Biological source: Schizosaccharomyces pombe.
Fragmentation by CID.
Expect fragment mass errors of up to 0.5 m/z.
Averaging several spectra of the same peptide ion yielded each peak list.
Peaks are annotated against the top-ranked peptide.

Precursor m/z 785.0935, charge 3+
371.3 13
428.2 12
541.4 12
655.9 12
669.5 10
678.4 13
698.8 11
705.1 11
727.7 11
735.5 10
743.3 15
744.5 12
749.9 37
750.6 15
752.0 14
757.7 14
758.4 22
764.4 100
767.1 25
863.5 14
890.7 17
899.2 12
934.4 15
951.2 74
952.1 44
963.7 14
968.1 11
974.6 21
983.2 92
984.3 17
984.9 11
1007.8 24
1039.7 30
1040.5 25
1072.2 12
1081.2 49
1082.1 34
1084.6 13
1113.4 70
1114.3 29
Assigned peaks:
mz,ion
371.3,b3-H2O
428.2,y4
541.4,y5
655.9,y18+++
678.4,y6
743.3,b7
863.5,y15++
890.7,y8
899.2,y16++
934.4,y17++
963.7,b17++
983.2,y18++
1039.7,y19++
1113.4,y20++
Rank 1: KFLPAADALM(+15.99)EM(+15.99)IVLHLPSPK
Probability: 99%
Modifications: oxidation on M10 and oxidation on M12 | Molecular formula: C108H177N25O29S2 | Share of listed intensity explained: 34% | Cleavages seen: 11 of 20 | Protein: Elongation factor 2 (eft201, O14460) | Residues: 326-346 | Organism: Schizosaccharomyces pombe | Order not fixed by the main ion series: A8-I13, V14-L15, P18-K21